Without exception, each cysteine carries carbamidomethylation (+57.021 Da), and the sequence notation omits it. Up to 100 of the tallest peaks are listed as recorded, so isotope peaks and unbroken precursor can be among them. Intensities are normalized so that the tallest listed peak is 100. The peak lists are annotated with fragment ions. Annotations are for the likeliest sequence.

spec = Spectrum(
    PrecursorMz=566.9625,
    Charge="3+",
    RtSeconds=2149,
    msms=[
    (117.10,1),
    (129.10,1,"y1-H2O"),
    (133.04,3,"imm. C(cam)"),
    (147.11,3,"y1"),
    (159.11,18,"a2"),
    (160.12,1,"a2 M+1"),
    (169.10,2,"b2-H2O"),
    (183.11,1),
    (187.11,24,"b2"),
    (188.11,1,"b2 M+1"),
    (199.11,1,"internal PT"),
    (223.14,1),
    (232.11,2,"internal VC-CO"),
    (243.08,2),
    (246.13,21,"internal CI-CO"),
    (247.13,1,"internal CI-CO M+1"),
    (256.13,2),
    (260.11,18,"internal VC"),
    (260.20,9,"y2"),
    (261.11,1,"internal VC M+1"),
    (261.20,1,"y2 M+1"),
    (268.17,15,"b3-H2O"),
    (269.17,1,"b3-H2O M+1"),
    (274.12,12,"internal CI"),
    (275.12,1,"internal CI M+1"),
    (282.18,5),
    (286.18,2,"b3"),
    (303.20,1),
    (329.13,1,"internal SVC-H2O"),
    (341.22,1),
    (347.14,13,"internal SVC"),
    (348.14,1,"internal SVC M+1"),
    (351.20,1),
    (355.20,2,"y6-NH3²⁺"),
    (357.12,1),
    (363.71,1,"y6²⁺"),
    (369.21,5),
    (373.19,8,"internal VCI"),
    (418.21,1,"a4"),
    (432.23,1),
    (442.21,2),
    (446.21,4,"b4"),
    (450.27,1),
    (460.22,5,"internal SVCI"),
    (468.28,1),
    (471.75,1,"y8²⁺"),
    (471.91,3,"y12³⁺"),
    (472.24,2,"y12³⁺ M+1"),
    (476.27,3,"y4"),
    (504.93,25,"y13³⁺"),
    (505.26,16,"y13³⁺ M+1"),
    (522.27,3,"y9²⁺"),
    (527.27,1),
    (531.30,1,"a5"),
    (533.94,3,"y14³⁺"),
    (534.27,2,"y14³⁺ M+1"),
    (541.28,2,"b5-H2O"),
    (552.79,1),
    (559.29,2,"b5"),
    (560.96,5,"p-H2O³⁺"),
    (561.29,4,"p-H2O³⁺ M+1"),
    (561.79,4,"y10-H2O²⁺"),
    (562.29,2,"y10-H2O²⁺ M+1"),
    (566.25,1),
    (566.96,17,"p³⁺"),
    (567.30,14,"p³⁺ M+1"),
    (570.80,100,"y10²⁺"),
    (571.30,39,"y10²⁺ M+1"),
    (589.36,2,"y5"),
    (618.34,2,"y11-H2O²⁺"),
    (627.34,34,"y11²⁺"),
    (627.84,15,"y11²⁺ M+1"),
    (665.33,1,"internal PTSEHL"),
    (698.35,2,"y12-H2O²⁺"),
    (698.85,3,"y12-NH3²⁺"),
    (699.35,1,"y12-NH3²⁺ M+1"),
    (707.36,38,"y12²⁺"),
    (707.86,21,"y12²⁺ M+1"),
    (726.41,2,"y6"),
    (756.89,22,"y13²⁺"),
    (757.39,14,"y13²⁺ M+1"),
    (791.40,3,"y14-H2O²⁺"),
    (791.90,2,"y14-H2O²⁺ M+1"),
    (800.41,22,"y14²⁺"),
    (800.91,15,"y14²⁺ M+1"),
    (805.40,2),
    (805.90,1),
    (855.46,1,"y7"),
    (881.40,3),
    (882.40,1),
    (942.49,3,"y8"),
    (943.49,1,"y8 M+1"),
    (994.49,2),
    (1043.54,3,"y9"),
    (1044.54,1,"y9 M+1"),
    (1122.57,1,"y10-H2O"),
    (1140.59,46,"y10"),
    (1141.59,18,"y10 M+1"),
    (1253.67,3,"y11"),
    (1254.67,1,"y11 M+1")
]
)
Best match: VSVCIPTSEHLSELK, probability 99%
Modified residues: only the fixed ones
Formula: C73H123N19O25S
Precursor mass error: -0.1 ppm
Explained intensity: 95%
Observed mass: 1697.866 Da

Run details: The sample: run type: standard. Spectra were acquired by HCD fragmentation. The sample consists of synthetic peptides.